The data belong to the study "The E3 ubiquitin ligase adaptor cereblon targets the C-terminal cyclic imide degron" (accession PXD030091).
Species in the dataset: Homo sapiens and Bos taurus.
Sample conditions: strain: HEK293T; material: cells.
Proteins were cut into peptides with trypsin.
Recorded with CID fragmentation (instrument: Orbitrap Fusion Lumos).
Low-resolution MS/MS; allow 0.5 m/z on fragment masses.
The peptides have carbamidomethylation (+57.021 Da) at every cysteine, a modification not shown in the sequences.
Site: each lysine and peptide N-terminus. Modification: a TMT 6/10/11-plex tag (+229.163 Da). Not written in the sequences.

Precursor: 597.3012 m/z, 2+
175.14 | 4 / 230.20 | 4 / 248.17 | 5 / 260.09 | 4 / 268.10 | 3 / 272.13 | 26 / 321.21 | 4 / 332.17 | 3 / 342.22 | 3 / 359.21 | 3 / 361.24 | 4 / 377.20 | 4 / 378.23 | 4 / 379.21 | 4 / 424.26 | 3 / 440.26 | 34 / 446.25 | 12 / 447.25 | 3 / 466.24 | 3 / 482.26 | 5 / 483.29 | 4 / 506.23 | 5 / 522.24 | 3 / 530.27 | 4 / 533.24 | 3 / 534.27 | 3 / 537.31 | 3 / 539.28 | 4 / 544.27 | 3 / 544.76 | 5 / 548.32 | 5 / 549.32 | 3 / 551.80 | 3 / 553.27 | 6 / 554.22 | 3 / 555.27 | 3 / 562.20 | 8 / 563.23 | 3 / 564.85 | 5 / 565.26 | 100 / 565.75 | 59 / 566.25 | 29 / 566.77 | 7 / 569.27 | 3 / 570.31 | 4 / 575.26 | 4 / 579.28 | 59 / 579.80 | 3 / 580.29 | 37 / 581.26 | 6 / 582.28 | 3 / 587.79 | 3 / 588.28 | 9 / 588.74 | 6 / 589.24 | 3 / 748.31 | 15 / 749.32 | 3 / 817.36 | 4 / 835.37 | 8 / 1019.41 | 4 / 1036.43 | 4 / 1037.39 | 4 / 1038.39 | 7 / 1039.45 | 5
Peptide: TDTNSSPSR
P(correct): 90%
Modified residues: only the fixed ones
Molecular formula: C44[13C]4H81N14[15N]O20
Intensity explained: 11%
Bond coverage: 3 of 8
Fragment annotation: 748.31 = y7 or b5; 446.25 = b2 or y4; 588.28 = p-H2O^2; 835.37 = b6; 1019.41 = b8; 817.36 = b6-H2O; 175.14 = y1; 533.24 = y5; 359.21 = y3; 342.22 = y3-NH3